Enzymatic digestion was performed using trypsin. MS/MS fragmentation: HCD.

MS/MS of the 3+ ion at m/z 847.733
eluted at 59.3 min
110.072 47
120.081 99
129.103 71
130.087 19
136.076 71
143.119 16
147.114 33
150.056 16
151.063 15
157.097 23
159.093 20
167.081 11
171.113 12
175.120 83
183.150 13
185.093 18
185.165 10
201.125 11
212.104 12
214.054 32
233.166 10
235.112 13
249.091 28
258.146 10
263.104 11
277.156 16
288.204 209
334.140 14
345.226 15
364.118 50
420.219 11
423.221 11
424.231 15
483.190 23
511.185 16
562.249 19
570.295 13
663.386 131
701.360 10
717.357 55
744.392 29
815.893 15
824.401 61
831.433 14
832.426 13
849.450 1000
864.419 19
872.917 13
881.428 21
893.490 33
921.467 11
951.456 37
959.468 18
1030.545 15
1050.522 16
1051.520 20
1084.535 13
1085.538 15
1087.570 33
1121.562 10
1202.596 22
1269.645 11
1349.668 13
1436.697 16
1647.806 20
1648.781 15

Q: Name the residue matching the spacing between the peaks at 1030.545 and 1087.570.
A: For a gap of 57.025, the match is glycine (G), with residue mass 57.021.

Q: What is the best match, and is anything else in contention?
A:
1) TM[Oxidation]DFLGVNPNSFDGHGNYTIGLR [very high, 99%]

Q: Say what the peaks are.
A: 110.072 = immonium H, 120.081 = immonium F, 136.076 = immonium Y, 175.120 = y1, 185.093 = b2-CH4SO, 249.091 = b2, 288.204 = y2, 345.226 = y3, 364.118 = b3, 483.190 = a4, 511.185 = b4, 815.893 = y15-NH3^2+, 824.401 = y15^2+, 872.917 = y16-NH3^2+, 881.428 = y16^2+, 893.490 = y8, 959.468 = y18^2+, 1030.545 = y9, 1087.570 = y10, 1202.596 = y11, 1349.668 = y12, 1436.697 = y13, 1647.806 = y15